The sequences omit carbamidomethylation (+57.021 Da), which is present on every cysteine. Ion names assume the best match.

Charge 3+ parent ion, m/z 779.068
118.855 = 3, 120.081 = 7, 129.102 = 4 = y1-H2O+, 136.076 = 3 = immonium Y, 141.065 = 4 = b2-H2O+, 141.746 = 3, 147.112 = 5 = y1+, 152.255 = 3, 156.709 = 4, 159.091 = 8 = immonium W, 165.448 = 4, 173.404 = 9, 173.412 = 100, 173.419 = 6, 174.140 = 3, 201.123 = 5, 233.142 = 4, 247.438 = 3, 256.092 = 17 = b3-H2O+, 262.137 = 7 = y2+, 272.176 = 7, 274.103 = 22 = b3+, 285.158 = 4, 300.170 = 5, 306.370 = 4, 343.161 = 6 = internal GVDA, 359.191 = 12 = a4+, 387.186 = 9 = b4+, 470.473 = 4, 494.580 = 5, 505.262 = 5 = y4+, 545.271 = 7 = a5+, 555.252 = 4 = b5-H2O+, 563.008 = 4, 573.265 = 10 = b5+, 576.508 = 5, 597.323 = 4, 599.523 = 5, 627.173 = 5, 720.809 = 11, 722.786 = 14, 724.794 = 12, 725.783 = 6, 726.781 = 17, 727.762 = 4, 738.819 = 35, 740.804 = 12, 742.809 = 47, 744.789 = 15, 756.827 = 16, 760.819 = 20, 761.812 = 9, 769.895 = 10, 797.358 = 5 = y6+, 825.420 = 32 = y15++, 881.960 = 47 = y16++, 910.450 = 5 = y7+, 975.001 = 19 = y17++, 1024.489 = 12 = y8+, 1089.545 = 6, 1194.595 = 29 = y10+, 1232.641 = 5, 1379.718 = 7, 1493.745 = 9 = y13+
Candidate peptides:
1. GTDLWLGVDALGLNIYEKDDK (99%)
Modified residues: none
Formula: C105H163N25O35
Theoretical neutral mass: 2334.1743 Da
Share of listed intensity explained: 39%
Source protein: Ezrin (EZR, P15311)
Species: Homo sapiens
Measured neutral mass: 2334.182 Da
Order not fixed by the main ion series: G1-D3, G7-V8, D9-L11, G12-L13, Y16-E17, K18-D19

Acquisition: This one is from Homo sapiens. Protease: trypsin. Peptides were fragmented with HCD and the spectra were recorded on Orbitrap Fusion.